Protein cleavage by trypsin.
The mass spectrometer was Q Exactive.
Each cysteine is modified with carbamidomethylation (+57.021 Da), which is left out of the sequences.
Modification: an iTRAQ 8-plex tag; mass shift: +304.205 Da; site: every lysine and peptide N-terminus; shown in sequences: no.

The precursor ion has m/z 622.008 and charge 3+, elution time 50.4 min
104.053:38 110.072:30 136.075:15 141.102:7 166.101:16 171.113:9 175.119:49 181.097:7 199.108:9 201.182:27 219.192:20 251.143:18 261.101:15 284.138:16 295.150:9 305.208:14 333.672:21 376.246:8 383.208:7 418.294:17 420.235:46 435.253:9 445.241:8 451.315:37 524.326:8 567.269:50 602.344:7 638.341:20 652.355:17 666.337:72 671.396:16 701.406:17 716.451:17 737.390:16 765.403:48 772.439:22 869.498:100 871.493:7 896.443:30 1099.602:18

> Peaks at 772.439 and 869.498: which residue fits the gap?
Subtraction gives 97.059, which matches the residue mass of proline (P) (97.053).

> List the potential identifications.
DM(ox)VVMVPTFVLHR
Estimated confidence: almost certain, 99%

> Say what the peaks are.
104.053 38 M immonium
110.072 30 H immonium
136.075 15 none
141.102 7 none
166.101 16 none
171.113 9 PT-CO internal
175.119 49 y1
181.097 7 PT-H2O internal
199.108 9 PT internal
201.182 27 none
219.192 20 none
251.143 18 none
261.101 15 none
284.138 16 none
295.150 9 y2-NH3
305.208 14 cleaved tag
333.672 21 none
376.246 8 none
383.208 7 none
418.294 17 none
420.235 46 b1
435.253 9 y7++
445.241 8 VPTF internal
451.315 37 none
524.326 8 y4
567.269 50 b2
602.344 7 b3-CH4SO
638.341 20 a3
652.355 17 none
666.337 72 b3
671.396 16 y5
701.406 17 b4-CH4SO
716.451 17 none
737.390 16 none
765.403 48 b4
772.439 22 y6
869.498 100 y7
871.493 7 none
896.443 30 b5
1099.602 18 y9

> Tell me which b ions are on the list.
b1, b2, b3, b4 and b5.